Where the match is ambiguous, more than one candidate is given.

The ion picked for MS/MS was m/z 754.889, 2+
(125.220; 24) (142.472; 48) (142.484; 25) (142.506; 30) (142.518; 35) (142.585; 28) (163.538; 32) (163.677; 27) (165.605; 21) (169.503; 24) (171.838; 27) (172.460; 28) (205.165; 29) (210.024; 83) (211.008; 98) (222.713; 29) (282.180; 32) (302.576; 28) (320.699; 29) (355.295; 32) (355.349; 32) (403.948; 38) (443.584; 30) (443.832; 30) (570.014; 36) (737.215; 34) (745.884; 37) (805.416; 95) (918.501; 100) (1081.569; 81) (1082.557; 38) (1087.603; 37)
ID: QADLYISEGLHPR[Label:13C(6)15N(4)] [75%]; or none of these [25%]
Precursor neutral mass: 1507.763 Da
Interpreted peaks: 918.501 [y8], 805.416 [y7], 1081.569 [y9], 745.884 [prec-H2O++], 282.180 [y2]

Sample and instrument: The sample material stems from Homo sapiens. Triplex SILAC HEK293T, PP7-tagged RNA baits captured with PCP-3xFLAG on M2 FLAG beads; on-bead DTT reduction and trypsin digestion; 50 cm PepMap C18 nano-LC, 180 min gradient; Orbitrap Fusion. Sample conditions: strain: HEK293T; material: cells; extract: FLAG pull-down of PP7-tagged RNA. The protease used was trypsin. Which instrument and fragmentation? Orbitrap Fusion and HCD.